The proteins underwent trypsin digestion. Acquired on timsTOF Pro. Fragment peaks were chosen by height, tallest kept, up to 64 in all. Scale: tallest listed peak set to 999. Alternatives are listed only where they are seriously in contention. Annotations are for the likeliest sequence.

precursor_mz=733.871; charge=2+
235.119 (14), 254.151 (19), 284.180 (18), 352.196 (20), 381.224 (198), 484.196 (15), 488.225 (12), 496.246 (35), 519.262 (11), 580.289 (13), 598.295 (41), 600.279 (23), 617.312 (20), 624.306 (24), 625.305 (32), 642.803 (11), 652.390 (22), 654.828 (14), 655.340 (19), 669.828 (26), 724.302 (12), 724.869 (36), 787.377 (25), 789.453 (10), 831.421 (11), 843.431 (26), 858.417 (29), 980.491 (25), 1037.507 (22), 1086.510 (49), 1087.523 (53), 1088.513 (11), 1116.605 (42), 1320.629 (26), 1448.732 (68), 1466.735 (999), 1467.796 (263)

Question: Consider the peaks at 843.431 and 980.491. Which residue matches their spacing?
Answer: Peak-to-peak difference 137.060; matches histidine (H), residue mass 137.059.

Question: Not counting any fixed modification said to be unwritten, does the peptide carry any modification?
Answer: None to report.

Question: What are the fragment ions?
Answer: 381.224 y3, 496.246 y4, 843.431 y7, 980.491 y8, 1037.507 y9, 519.262 y9²⁺, 598.295 y11²⁺, 654.828 y12²⁺, 624.306 b7, 787.377 b8, 858.417 b9, 1086.510 b11, 1320.629 b13, 254.151 b3-H2O, 724.869 precursor-H2O²⁺, 1466.735 precursor

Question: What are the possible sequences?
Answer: GTIASGHYAIDPHK
Probability: 0.99

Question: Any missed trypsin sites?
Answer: It has none.

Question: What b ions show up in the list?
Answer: b7, b8, b9, b11 and b13.